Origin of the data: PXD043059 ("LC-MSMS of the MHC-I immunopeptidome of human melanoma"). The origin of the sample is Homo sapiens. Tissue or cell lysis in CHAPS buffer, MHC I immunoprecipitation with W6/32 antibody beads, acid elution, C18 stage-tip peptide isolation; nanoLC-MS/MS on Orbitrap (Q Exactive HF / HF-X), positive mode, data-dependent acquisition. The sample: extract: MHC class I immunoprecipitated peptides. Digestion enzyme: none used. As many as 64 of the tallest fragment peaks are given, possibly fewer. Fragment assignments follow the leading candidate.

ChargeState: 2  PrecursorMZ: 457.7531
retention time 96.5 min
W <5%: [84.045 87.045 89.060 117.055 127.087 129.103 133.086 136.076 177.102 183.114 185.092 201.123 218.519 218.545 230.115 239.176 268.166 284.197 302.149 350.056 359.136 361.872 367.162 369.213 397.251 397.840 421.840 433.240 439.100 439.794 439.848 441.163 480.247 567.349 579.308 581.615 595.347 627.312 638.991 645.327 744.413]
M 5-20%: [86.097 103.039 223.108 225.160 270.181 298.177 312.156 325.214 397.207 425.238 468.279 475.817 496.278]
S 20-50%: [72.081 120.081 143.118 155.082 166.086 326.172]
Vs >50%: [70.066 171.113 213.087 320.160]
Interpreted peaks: {"y3": 320.160, "Imm-P": 70.066, "b2": 171.113, "internal PD": 213.087, "a2": 143.118, "Imm-V": 72.081, "internal PDI": 326.172, "Imm-F": 120.081, "internal PG": 155.082, "y1": 166.086, "Imm-L/I": 86.097, "b3": 270.181, "internal VPD": 312.156, "y2": 223.108, "internal VPDI": 425.238, "internal PG-28": 127.087, "internal PD-28": 185.092, "a6": 567.349, "internal IPG": 268.166, "y6": 645.327, "internal PDIPG": 480.247, "b6": 595.347, "y6-18": 627.312, "y4": 433.240, "y3-18": 302.149}
ID: AVVPDIPGF (near certain)
Elemental formula: C44H67N9O12 | Theoretical neutral mass: 913.4909 Da | Intensity explained: 81% | Bonds covered: 6 of 8